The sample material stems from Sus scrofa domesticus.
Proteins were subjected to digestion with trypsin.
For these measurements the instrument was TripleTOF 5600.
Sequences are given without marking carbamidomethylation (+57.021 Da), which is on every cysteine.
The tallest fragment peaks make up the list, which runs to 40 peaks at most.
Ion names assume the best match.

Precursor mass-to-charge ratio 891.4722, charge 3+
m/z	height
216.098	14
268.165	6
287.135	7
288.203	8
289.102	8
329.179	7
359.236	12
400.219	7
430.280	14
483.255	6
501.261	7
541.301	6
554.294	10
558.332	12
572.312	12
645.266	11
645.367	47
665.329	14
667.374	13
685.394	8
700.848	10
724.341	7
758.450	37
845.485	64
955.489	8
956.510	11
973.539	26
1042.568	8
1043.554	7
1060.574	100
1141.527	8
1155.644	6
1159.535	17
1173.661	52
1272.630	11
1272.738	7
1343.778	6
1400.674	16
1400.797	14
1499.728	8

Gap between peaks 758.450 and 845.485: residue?
The gap amounts to 87.035; the matching residue is serine (S) at residue mass 87.032.

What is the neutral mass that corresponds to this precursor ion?
Neutral mass = 3 × (m/z − 1.00728) = 2671.395 Da.

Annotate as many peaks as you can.
- 1060.574: y10+
- 845.485: y8+
- 1173.661: y11+
- 645.367: y6+
- 758.450: y7+
- 973.539: y9+
- 1159.535: b11+
- 1400.674: b14+
- 430.280: y4+
- 1400.797: y14+
- 216.098: int SQ
- 667.374: b7-H2O+
- 558.332: y5+
- 572.312: b6+
- 359.236: y3+
- 956.510: y9-NH3+
- 1272.630: b12+
- 554.294: b6-H2O+
- 1499.728: b15+
- 685.394: b7+
- 288.203: y2+
- 1141.527: b11-H2O+
- 1042.568: y10-H2O+
- 1043.554: y10-NH3+
- 501.261: b5+
- 400.219: int LSQA
- 287.135: int SQA
- 1272.738: y12+
- 329.179: int LSQ
- 1343.778: y13+
- 483.255: b5-H2O+
- 1155.644: y11-H2O+
- 268.165: b3-H2O+
- 541.301: y5-NH3+

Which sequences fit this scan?
ATLSQALCQGELGAVLSQSLSQAALR 99%

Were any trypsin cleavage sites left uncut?
No, none.